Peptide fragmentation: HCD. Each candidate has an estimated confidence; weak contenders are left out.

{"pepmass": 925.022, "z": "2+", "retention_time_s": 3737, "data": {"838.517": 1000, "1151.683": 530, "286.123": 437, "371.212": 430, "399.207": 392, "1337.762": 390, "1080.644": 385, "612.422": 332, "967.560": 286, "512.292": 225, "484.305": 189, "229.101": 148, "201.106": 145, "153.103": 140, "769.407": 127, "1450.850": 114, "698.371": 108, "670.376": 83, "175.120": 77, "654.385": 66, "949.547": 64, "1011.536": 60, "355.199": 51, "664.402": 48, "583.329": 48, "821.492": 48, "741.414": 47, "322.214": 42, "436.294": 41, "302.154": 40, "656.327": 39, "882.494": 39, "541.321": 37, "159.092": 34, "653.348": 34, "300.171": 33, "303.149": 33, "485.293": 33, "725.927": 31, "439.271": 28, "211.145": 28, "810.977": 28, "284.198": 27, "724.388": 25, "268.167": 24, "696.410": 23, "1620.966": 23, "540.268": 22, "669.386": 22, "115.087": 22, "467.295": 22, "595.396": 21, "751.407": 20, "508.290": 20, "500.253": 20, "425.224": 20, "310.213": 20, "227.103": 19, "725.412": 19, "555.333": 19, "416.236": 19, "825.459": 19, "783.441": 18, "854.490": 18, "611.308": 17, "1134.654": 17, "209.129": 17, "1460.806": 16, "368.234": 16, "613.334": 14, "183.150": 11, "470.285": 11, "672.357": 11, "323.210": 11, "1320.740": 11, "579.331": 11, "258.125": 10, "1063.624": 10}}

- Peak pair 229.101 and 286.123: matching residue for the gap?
  Gap 57.022: glycine (G), residue mass 57.021.

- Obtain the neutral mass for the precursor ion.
  The neutral mass is 1848.029 Da, from (m/z − 1.00728) × 2.

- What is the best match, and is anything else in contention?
  PMGLLWALEPEKPLVR
Est. probability: 90%

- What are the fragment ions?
  y7 = 838.517, y10 = 1151.683, b3 = 286.123, a4 = 371.212, b4 = 399.207, y11 = 1337.762, y9 = 1080.644, y5 = 612.422, y8 = 967.560, b5 = 512.292, b2 = 229.101, a2 = 201.106, b7 = 769.407, y12 = 1450.850, b6 = 698.371, a6 = 670.376, y1 = 175.120, y8-H2O = 949.547, b9 = 1011.536, int PEK = 355.199, int PEKPLV = 664.402, y7-NH3 = 821.492, a7 = 741.414, int MGL = 302.154, b8 = 882.494, imm. W = 159.092, int LW = 300.171, y12++ = 725.927, int PL = 211.145, y14++ = 810.977, int GLL = 284.198, y14 = 1620.966, y11++ = 669.386, y4-NH3 = 467.295, y5-NH3 = 595.396, int WALE = 500.253, int PLV = 310.213, int EP = 227.103, y10-NH3 = 1134.654, int PL-CO = 183.150, y11-NH3 = 1320.740, a3 = 258.125, y9-NH3 = 1063.624